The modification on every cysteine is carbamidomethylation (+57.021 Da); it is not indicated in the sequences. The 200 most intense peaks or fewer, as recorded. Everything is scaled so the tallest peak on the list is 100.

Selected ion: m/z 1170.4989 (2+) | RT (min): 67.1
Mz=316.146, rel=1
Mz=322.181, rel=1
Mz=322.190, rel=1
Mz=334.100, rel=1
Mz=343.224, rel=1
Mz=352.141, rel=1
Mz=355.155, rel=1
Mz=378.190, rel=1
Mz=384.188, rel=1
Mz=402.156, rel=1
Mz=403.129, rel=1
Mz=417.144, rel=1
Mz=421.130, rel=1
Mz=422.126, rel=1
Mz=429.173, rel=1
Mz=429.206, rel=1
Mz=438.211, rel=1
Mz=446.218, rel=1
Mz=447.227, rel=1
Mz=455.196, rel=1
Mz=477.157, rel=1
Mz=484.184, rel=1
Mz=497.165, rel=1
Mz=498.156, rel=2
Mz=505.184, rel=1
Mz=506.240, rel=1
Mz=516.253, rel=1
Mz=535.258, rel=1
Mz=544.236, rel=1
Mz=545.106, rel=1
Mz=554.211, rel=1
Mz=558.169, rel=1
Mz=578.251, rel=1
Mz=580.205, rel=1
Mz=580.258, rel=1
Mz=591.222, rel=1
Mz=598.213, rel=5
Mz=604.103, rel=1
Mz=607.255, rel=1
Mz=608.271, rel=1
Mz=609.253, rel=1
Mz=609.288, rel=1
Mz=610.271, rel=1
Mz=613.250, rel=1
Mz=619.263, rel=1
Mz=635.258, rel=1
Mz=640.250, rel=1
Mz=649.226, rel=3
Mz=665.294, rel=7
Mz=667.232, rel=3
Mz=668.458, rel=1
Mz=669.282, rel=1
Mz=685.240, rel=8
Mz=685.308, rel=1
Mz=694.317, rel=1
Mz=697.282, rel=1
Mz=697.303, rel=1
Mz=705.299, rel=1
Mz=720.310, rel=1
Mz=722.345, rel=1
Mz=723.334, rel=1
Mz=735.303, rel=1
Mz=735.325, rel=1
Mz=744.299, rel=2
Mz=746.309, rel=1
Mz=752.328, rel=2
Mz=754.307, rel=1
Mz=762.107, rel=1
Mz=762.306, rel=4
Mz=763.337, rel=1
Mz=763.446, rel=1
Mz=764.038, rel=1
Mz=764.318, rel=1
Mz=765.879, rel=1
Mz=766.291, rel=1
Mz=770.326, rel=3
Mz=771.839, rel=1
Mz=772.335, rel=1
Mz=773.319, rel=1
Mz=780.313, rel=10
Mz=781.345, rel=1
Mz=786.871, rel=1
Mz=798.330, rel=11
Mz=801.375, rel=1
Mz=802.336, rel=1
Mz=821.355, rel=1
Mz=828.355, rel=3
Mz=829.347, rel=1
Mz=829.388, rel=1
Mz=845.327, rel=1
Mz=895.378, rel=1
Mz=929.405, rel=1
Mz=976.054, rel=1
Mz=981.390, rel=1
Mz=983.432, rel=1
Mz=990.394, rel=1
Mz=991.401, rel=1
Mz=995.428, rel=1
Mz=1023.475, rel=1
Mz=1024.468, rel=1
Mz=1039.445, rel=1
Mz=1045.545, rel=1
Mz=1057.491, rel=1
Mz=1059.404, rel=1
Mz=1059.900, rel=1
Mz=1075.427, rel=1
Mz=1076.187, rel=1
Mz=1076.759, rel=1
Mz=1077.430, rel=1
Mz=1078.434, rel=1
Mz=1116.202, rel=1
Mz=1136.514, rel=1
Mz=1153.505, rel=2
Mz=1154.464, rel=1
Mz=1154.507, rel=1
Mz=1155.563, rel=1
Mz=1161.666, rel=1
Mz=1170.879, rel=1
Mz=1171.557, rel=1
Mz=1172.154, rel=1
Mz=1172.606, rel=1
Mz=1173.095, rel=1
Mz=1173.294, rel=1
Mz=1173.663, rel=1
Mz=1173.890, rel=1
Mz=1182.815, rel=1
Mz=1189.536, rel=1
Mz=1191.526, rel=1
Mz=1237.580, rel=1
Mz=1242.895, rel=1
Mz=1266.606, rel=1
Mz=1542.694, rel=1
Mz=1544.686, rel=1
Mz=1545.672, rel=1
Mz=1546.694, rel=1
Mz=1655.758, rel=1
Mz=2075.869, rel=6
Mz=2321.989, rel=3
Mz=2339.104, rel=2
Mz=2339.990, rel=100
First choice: TYSMDSLPQELSCYGNGDFR [good, 90%]
Chemical formula: C99H146N26O36S2 | Monoisotopic mass: 2338.9834 Da | Error: -0.1 ppm | Share of listed intensity explained: 26% | Backbone bonds with an ion: 12 of 19 | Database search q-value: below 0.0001 | Neutral mass: 2338.983 Da | Order not fixed by the main ion series: T1-Y2, Q9-L11, S12-C13, N16-D18, F19-R20
Fragment ions: 322.181 y2 | 608.271 y5 | 665.294 y6 | 828.355 y7 | 1075.427 y9 | 771.839 y13++ | 1655.758 y14 | 929.405 y16++ | 2075.869 y18 | 352.141 b3 | 598.213 b5 | 685.240 b6 | 798.330 b7 | 895.378 b8 | 580.205 b5-H2O | 667.232 b6-H2O | 780.313 b7-H2O | 770.326 a7 | 316.146 DSL internal | 355.155 PQE internal | 497.165 YSMD internal | 772.335 y13++ isotope

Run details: The peptides result from digestion with trypsin.